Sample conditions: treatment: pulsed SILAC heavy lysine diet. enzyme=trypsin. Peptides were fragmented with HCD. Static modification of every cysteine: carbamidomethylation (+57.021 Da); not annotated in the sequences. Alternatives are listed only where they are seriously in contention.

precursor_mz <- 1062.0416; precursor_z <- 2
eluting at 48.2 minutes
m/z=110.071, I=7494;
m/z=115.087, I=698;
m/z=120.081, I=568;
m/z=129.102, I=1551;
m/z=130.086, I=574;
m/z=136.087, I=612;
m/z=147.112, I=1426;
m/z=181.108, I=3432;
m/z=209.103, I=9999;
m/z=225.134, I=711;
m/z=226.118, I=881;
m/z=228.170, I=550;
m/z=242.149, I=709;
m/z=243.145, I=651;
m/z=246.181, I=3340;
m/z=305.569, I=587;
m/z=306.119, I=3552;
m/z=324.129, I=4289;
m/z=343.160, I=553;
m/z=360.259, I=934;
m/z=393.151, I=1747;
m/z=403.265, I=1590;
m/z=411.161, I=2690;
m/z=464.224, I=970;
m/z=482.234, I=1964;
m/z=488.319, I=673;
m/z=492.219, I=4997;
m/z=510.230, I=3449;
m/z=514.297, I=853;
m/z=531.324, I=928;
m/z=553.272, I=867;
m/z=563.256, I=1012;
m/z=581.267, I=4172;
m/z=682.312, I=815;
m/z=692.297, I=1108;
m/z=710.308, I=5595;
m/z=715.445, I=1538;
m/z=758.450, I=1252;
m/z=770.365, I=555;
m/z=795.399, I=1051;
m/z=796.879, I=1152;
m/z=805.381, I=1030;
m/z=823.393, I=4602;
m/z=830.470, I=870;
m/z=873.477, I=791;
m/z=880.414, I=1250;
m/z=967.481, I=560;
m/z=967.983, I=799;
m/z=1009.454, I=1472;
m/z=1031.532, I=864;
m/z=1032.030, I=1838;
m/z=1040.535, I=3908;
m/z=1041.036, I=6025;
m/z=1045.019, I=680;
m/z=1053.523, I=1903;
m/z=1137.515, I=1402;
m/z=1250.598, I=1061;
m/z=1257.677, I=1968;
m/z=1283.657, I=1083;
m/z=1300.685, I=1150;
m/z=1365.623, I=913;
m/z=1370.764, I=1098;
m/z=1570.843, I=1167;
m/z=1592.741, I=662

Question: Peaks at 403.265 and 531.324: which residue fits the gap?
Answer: The spacing comes out at 128.059. That corresponds to glutamine (Q), residue mass 128.059.

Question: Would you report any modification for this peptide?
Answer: Yes. Mods: citrullination on R17.

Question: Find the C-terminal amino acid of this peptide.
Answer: Lysine (K).

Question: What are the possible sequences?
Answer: HADSVAELGEQIDNLQR(+0.98)VK
Posterior probability: 90%

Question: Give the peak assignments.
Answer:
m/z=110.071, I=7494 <Imm-H>;
m/z=115.087, I=698 <n/a>;
m/z=120.081, I=568 <n/a>;
m/z=129.102, I=1551 <y1-H2O>;
m/z=130.086, I=574 <y1-NH3>;
m/z=136.087, I=612 <n/a>;
m/z=147.112, I=1426 <y1>;
m/z=181.108, I=3432 <a2>;
m/z=209.103, I=9999 <b2>;
m/z=225.134, I=711 <n/a>;
m/z=226.118, I=881 <n/a>;
m/z=228.170, I=550 <y2-H2O>;
m/z=242.149, I=709 <int. QI>;
m/z=243.145, I=651 <n/a>;
m/z=246.181, I=3340 <y2>;
m/z=305.569, I=587 <n/a>;
m/z=306.119, I=3552 <b3-H2O>;
m/z=324.129, I=4289 <b3>;
m/z=343.160, I=553 <int. IDN>;
m/z=360.259, I=934 <n/a>;
m/z=393.151, I=1747 <b4-H2O>;
m/z=403.265, I=1590 <y3>;
m/z=411.161, I=2690 <b4>;
m/z=464.224, I=970 <n/a>;
m/z=482.234, I=1964 <a5>;
m/z=488.319, I=673 <n/a>;
m/z=492.219, I=4997 <b5-H2O>;
m/z=510.230, I=3449 <b5>;
m/z=514.297, I=853 <y4-NH3>;
m/z=531.324, I=928 <y4>;
m/z=553.272, I=867 <a6>;
m/z=563.256, I=1012 <b6-H2O>;
m/z=581.267, I=4172 <b6>;
m/z=682.312, I=815 <a7>;
m/z=692.297, I=1108 <b7-H2O>;
m/z=710.308, I=5595 <b7>;
m/z=715.445, I=1538 <n/a>;
m/z=758.450, I=1252 <y6>;
m/z=770.365, I=555 <n/a>;
m/z=795.399, I=1051 <a8>;
m/z=796.879, I=1152 <b15²⁺>;
m/z=805.381, I=1030 <b8-H2O>;
m/z=823.393, I=4602 <b8>;
m/z=830.470, I=870 <n/a>;
m/z=873.477, I=791 <y7>;
m/z=880.414, I=1250 <b9>;
m/z=967.481, I=560 <n/a>;
m/z=967.983, I=799 <n/a>;
m/z=1009.454, I=1472 <b10>;
m/z=1031.532, I=864 <n/a>;
m/z=1032.030, I=1838 <n/a>;
m/z=1040.535, I=3908 <n/a>;
m/z=1041.036, I=6025 <n/a>;
m/z=1045.019, I=680 <n/a>;
m/z=1053.523, I=1903 <precursor-NH3²⁺>;
m/z=1137.515, I=1402 <b11>;
m/z=1250.598, I=1061 <b12>;
m/z=1257.677, I=1968 <n/a>;
m/z=1283.657, I=1083 <y11-NH3>;
m/z=1300.685, I=1150 <y11>;
m/z=1365.623, I=913 <b13>;
m/z=1370.764, I=1098 <n/a>;
m/z=1570.843, I=1167 <n/a>;
m/z=1592.741, I=662 <b15>

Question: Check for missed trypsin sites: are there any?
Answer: No, none.

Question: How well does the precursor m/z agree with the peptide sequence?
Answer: The error is +1.5 ppm relative to the theoretical m/z of 1062.0400.